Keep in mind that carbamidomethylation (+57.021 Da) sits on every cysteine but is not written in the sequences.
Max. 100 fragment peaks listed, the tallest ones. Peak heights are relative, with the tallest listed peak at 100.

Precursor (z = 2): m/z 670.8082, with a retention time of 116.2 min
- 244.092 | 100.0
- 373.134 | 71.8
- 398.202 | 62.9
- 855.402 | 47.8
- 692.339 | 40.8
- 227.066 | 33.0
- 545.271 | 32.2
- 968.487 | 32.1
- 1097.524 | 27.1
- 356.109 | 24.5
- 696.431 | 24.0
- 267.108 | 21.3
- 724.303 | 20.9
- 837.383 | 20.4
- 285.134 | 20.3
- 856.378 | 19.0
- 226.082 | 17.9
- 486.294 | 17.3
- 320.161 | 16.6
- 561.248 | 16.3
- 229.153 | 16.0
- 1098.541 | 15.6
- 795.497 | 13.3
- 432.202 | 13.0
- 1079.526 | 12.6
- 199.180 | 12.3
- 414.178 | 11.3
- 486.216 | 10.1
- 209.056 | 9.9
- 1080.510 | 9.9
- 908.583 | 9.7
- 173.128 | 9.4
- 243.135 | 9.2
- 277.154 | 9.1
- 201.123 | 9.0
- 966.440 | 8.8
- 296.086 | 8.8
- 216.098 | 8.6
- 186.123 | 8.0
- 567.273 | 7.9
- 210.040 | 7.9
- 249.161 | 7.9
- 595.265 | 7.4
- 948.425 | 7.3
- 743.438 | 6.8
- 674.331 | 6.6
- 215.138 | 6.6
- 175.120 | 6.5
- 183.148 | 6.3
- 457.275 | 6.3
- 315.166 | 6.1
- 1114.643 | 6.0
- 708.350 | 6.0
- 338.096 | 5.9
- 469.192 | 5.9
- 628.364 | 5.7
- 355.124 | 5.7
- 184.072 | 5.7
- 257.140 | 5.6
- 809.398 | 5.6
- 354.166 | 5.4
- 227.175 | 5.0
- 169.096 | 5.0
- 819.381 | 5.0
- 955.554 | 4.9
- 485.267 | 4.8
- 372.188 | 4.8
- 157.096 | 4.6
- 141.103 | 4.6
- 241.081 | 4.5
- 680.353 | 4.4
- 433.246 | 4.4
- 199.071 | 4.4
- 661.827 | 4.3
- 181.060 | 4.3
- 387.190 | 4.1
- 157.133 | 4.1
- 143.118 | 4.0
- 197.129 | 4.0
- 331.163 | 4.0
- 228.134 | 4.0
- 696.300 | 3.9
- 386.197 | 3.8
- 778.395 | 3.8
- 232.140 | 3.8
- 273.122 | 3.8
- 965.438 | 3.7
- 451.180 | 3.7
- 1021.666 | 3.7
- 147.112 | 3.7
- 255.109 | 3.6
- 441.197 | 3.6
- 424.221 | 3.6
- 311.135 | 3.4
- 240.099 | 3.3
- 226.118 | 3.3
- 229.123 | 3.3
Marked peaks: [(216.098, "a(2)"), (226.082, "b(2)-H2O"), (227.066, "b(2)-NH3"), (243.135, "y(2)-H2O"), (244.092, "b(2)"), (249.161, "int. LY-CO"), (257.140, "int. FH-CO"), (267.108, "int. HE"), (277.154, "int. LY"), (285.134, "int. FH"), (355.124, "b(3)-H2O"), (356.109, "b(3)-NH3"), (373.134, "b(3)"), (398.202, "y(3)"), (414.178, "int. FHE"), (424.221, "int. LYF"), (432.202, "int. FFH"), (469.192, "b(4)-NH3"), (486.216, "b(4)"), (545.271, "y(4)"), (561.248, "int. FFHE"), (595.265, "int. YFFH"), (674.331, "y(5)-H2O"), (692.339, "y(5)"), (837.383, "y(6)-H2O"), (855.402, "y(6)"), (968.487, "y(7)"), (1079.526, "y(8)-H2O"), (1097.524, "y(8)")]
Shortlist:
1) DQELYFFHEL - firm
Modified residues: none
Calculated mass: 1339.6085 Da
Error: -4.9 ppm
Intensity explained: 59%
Bond coverage: 6 of 9
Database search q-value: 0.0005
Species: Cricetulus griseus
Termini: one end was not made by the enzyme
Order taken from the database: D1-Q2, H8-L10

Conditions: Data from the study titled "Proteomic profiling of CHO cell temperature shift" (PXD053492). The sample comes from Cricetulus griseus. Protease used: trypsin. These are HCD spectra acquired on Orbitrap Eclipse.